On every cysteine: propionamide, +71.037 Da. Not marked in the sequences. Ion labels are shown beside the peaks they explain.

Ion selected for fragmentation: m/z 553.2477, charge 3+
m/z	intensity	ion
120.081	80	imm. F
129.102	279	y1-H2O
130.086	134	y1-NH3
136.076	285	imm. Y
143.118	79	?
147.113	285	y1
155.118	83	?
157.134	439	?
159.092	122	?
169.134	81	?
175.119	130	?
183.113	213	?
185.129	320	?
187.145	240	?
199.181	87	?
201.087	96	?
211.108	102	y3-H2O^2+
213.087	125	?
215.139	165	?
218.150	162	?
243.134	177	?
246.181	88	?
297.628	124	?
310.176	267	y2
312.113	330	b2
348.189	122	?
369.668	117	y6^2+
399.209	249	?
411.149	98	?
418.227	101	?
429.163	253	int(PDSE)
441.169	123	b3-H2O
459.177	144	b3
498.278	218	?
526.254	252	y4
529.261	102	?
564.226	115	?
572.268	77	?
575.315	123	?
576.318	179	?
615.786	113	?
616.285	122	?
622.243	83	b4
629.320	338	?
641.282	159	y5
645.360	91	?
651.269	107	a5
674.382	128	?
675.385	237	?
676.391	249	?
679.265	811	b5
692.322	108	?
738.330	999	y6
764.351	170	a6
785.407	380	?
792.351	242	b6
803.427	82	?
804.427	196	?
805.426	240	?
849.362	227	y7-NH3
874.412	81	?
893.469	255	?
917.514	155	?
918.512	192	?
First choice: HCFYGLQPDSEYK (confidence 99%)
Elemental formula: C75H104N18O23S
Mass error: -1.8 ppm
Bond coverage: 10 of 12
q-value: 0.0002
Taxon: Homo sapiens

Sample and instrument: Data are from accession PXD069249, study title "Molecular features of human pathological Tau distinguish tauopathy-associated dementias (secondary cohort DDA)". Species of origin: Homo sapiens. Conditions of this sample: material: brain tissue, Brodmann area 39; extract: sarkosyl-insoluble fraction; clinical group: progressive supranuclear palsy. Proteolysis: trypsin. Mass spectrometer: Q Exactive HF. Fragmentation method: HCD.